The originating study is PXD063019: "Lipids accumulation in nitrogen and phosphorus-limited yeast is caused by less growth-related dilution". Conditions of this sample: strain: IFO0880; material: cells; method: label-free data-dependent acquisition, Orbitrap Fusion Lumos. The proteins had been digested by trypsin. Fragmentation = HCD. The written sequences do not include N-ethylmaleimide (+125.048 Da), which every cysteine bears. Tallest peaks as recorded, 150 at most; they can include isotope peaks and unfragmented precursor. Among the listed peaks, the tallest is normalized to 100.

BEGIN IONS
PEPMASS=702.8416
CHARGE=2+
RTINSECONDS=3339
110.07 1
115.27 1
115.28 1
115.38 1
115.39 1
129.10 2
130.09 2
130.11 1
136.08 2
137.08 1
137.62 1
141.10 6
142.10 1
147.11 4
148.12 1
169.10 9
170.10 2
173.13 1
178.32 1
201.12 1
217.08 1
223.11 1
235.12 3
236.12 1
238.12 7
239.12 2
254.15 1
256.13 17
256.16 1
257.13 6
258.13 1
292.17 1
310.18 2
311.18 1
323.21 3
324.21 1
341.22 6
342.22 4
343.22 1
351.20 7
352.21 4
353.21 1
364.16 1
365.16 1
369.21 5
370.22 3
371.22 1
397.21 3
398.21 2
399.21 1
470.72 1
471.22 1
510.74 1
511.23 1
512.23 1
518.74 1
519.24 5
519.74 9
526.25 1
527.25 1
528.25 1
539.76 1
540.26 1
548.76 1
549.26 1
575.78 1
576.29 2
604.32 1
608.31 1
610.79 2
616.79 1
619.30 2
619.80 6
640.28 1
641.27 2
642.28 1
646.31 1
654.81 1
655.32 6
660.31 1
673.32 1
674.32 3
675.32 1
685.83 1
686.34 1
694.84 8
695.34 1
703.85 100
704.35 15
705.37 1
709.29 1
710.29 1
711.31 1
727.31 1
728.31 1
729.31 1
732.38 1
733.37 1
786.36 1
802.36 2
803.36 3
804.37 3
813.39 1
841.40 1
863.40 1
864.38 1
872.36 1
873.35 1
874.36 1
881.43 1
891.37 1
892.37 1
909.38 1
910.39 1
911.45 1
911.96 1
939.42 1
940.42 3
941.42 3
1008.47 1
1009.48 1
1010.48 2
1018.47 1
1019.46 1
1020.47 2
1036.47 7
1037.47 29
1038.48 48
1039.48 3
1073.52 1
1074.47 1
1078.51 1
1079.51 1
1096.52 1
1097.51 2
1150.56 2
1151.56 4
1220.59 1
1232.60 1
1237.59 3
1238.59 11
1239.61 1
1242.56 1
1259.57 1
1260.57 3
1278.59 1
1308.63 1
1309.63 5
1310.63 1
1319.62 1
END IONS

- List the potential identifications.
  PASLPHEFESYK
Est. probability: 0.99

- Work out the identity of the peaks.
  147.11 = y1+ | 310.18 = y2+ | 397.21 = y3+ | 526.25 = y4+ | 673.32 = y5+ | 802.36 = y6+ | 939.42 = y7+ | 1036.47 = y8+ | 518.74 = y8++ | 169.10 = b2+ | 256.13 = b3+ | 369.21 = b4+ | 1008.47 = b9+ | 129.10 = y1-H2O+ | 130.09 = y1-NH3+ | 292.17 = y2-H2O+ | 1018.47 = y8-H2O+ | 238.12 = b3-H2O+ | 351.20 = b4-H2O+ | 141.10 = a2+ | 341.22 = a4+ | 364.16 = int(PHE) | 511.23 = int(PHEF) | 640.28 = int(PHEFE) | 727.31 = int(PHEFES) | 110.07 = immonium H | 136.08 = immonium Y | 130.11 = y1-H2O+ isotope | 137.08 = immonium Y isotope | 142.10 = a2+ isotope | 148.12 = y1+ isotope | 170.10 = b2+ isotope | 239.12 = b3-H2O+ isotope | 257.13 = b3+ isotope | 258.13 = b3+ 2nd isotope | 311.18 = y2+ isotope | 352.21 = b4-H2O+ isotope | 353.21 = b4-H2O+ 2nd isotope | 365.16 = int(PHE) isotope | 512.23 = int(PHEF) isotope

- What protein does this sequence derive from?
  Pyrimidine-specific carbamoyl phosphate synthase-aspartate carbamoyl transferase (RHTO0S_25e01684g, A0A061BH69, Rhodotorula toruloides), residues 141 to 152; the same sequence is also encoded elsewhere (other genes: 2).

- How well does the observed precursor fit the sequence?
  The m/z should be 702.8433 in theory, so the error is -2.5 ppm.